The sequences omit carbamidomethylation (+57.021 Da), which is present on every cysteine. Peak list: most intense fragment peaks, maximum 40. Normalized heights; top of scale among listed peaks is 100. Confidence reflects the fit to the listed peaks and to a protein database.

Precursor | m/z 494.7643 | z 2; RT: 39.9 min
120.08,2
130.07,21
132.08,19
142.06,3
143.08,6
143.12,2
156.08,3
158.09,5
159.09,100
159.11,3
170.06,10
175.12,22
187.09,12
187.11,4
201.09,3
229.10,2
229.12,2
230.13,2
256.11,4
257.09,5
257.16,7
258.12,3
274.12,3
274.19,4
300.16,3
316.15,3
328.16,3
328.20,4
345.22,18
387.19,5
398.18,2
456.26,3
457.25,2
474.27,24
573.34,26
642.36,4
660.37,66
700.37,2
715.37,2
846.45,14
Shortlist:
- AAWSVEAVR [99%]
Elemental formula: C44H69N13O13
Calculated monoisotopic mass: 987.5138 Da
Error: +0.3 ppm
Matched intensity: 78%
Taxon: Planoprotostelium fungivorum
Precursor neutral mass: 987.514 Da
Order not shown by the fragments: none
Peak identities: {"159.09": "immonium W", "660.37": "y6+", "573.34": "y5+", "474.27": "y4+", "175.12": "y1+", "345.22": "y3+", "846.45": "y7+", "257.16": "y2-NH3+", "143.08": "b2+", "387.19": "internal-SVEA", "158.09": "y1-NH3+", "187.11": "internal-SV", "642.36": "y6-H2O+", "256.11": "internal-WS-H2O", "274.19": "y2+", "159.11": "internal-SV-CO", "258.12": "internal-AW", "274.12": "internal-WS", "201.09": "internal-EA", "316.15": "internal-SVE", "300.16": "internal-VEA", "456.26": "y4-H2O+", "230.13": "internal-AW-CO", "229.12": "internal-VE", "398.18": "b4-H2O+"}

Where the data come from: Peptides were generated by digestion with trypsin. MS used: Q Exactive HF.